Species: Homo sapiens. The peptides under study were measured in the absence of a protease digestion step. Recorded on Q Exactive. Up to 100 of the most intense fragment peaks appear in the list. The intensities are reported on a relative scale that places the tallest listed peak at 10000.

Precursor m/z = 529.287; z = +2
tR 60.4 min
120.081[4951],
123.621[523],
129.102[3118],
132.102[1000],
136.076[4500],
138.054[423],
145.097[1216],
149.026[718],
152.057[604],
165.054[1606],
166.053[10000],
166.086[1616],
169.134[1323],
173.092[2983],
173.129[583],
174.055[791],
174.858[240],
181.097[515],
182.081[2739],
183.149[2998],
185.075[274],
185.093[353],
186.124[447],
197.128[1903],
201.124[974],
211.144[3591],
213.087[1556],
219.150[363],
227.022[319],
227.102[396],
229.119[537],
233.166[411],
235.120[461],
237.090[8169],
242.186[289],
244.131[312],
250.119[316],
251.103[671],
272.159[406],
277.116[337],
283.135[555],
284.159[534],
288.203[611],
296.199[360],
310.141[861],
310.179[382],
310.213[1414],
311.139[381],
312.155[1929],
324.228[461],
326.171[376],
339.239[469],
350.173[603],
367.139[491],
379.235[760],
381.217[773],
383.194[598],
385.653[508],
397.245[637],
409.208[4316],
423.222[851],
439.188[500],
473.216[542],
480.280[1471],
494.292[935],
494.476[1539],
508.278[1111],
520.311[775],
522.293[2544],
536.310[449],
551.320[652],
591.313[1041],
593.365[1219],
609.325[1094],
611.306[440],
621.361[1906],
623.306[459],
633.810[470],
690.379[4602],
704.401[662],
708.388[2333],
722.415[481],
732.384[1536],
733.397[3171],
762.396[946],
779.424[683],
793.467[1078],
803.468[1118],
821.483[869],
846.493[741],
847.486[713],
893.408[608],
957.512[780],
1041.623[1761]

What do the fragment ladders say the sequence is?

The precursor ion (m/z 529.287, charge 2+) has a neutral mass of 1056.559 Da.

y series, C-terminal residue first, counted from water plus a proton (19.018):
y1 166.053: +147.035 = M(+15.99)
y2 237.090: +71.037 = A
y3 350.173: +113.083 = L/I
Last y ion to whole peptide (MH+): 707.39 = an unread stretch

Starting from a proton (1.007), the b series reads from the N-terminus:
b2 197.128: +196.121 = possibly P + V
b3 312.155: +115.027 = D
b4 409.208: +97.053 = P
b5 508.278: +99.070 = V
b6 621.361: +113.083 = L/I
b7 708.388: +87.027 = S
b8 821.483: +113.095 = L/I
(MH+ - H2O) less the final b ion: 218.07 = possibly A + M(+15.99), or M + S

Partial sequence: {196.121}DPVLSLAM[Oxidation]. L = Leu or Ile.

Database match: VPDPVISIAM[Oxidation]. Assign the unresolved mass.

Gap 196.121 -> VP (196.121)
Total: 1056.553 Da calculated, 1056.559 Da from the precursor.

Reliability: 0.99
Fragment matches: 166.053 (y1), 237.090 (y2), 350.173 (y3), 197.128 (b2), 312.155 (b3), 409.208 (b4), 508.278 (b5), 621.361 (b6), 708.388 (b7), 821.483 (b8), 173.092 (y2-CH4SO), 690.379 (b7-H2O), 803.468 (b8-H2O), 169.134 (a2), 284.159 (a3), 480.280 (a5), 593.365 (a6), 272.159 (internal-SIA), 310.141 (internal-PDP), 310.213 (internal-PVI), 397.245 (internal-PVIS), 522.293 (internal-PDPVI), 609.325 (internal-PDPVIS)